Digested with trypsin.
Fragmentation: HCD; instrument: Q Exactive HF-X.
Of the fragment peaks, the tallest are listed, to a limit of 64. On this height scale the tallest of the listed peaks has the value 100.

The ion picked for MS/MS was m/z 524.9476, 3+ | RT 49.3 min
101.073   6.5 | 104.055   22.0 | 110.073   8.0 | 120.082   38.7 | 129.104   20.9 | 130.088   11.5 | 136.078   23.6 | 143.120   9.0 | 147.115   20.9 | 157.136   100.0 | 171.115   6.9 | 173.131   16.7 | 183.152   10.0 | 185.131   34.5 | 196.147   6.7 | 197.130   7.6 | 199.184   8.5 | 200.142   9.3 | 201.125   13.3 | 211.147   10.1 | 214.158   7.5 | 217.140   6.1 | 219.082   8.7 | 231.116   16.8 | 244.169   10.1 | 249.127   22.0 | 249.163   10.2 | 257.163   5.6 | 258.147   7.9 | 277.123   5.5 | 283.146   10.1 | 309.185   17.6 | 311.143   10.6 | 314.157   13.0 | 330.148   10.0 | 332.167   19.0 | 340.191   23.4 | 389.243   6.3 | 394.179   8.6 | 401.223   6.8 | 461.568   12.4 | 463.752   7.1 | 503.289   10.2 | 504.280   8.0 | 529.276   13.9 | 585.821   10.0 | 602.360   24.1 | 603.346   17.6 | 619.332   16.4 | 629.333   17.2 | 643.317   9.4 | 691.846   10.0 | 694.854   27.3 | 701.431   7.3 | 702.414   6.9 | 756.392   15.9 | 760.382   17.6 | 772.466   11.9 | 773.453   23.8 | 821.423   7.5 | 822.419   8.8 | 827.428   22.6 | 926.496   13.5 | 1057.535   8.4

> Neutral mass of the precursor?
1571.821 Da. Working: subtract the proton mass 1.00728 from the m/z, then multiply by 3.

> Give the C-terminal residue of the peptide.
Residue: lysine (K).

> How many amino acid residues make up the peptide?
Length: 15 residues.

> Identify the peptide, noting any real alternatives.
AIMSLMVAHGMGVQK (very high, 99%)

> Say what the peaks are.
101.073,immonium Q
104.055,immonium M
110.073,immonium H
129.104,y1-18
130.088,y1-17
147.115,y1
157.136,a2
185.131,b2
257.163,y2-18
258.147,y2-17
314.157,int(IMS-18)
332.167,int(IMS)
463.752,y9^2+
529.276,y10^2+
585.821,y11^2+
619.332,y6
629.333,y12^2+
694.854,y13^2+
756.392,y7
827.428,y8
926.496,y9
1057.535,y10